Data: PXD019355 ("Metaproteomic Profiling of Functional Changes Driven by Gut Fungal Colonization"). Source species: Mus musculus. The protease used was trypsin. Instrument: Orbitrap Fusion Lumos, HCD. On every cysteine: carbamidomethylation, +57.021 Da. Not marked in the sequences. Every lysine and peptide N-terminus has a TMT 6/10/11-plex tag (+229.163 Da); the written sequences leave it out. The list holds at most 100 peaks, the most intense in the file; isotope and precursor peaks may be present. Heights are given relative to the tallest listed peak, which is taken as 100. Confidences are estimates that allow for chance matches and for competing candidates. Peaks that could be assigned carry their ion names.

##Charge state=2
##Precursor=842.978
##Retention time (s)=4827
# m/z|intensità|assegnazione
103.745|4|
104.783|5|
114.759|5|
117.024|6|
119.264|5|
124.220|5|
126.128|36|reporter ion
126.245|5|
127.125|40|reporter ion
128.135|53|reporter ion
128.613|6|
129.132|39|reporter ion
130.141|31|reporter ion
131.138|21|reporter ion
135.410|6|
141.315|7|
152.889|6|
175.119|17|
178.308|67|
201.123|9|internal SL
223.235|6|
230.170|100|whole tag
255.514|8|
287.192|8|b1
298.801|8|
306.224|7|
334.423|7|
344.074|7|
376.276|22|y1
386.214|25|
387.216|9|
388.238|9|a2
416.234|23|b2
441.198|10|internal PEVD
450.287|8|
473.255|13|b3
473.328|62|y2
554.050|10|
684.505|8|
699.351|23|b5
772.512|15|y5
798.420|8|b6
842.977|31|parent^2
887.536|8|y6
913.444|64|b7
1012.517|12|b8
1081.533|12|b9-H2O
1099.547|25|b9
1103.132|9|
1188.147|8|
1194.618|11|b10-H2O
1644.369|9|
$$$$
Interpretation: GEGPEVDVSLPK (high)
Modified residues: only the fixed ones; Calculated monoisotopic mass: 1683.9449 Da; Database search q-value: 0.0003; Protein match: AHNAK nucleoprotein (Ahnak, E9Q616); Measured neutral mass: 1683.941 Da